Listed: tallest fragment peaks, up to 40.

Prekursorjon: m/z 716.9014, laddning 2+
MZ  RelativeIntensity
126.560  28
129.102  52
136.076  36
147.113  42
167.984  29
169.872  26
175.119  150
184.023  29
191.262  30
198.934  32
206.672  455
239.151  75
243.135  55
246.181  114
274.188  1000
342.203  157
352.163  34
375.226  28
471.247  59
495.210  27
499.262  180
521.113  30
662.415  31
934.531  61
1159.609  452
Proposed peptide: VRQDGLYVLDVR 90%
Molecular formula: C63H105N19O19
Mass error: +3.4 ppm
Explained intensity: 61%
From protein: Small ribosomal subunit protein uS2 (rps2, Q8U0F0)
Protein positions: 35-46
Precursor neutral mass: 1431.788 Da
Residues whose order the peaks leave open: V1-D4, G5-D10
Assigned peaks: Y immonium 136.076; y1 175.119; b2-NH3 239.151; y2 274.188; b4 499.262; y8 934.531; b10 1159.609

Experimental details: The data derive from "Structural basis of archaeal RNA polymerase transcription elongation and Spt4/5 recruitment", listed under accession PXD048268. The biological material was derived from Pyrococcus furiosus. Sample conditions: material: His-tag affinity eluate from cell lysate; genotype: His-tagged rpoD (RNA polymerase subunit D); treatment: pulldown bait: His-tagged RNA polymerase; time: 12 hours growth; medium: half-strength SME with yeast extract, peptone, pyruvate; setting: 95 °C, anaerobic. Enzyme used for proteolysis: trypsin. Instrument = Q Exactive HF.